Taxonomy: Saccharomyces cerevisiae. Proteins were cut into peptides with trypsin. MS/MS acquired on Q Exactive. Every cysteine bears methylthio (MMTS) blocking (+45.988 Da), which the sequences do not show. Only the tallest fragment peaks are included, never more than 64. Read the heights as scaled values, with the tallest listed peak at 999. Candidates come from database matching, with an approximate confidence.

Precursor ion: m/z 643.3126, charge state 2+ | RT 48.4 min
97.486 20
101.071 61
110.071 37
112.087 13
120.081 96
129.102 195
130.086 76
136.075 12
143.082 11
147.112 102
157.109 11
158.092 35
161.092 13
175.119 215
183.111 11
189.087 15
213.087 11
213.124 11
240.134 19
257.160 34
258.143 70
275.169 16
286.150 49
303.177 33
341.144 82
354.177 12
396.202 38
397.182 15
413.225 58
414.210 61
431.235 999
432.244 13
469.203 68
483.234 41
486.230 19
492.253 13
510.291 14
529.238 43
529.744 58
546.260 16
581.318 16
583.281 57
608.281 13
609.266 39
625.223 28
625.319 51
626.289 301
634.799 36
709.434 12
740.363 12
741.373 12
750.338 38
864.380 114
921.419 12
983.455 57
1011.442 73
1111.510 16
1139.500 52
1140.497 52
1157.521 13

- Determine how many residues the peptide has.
  10 residues long.

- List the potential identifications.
    STFREENFQK, very strong

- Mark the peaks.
  y1-H2O+: 129.102
b7+: 864.380
y1+: 147.112
imm. F: 120.081
y1-NH3+: 130.086
b8+: 1011.442
y2-NH3+: 258.143
imm. Q: 101.071
a8+: 983.455
b9+ isotope: 1140.497
b9+: 1139.500
b6+: 750.338
prec-NH3++: 634.799
y2-H2O+: 257.160
a9+: 1111.510
y2+: 275.169
b2+: 189.087
b4+: 492.253
imm. R-NH3: 112.087
a2+: 161.092

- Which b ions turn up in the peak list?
  b2, b4, b6, b7, b8 and b9.

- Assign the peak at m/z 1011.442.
  m/z 1011.442 is b8+: the first 8 residues (STFREENF), charge 1+.

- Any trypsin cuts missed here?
  The count is 1, after R4.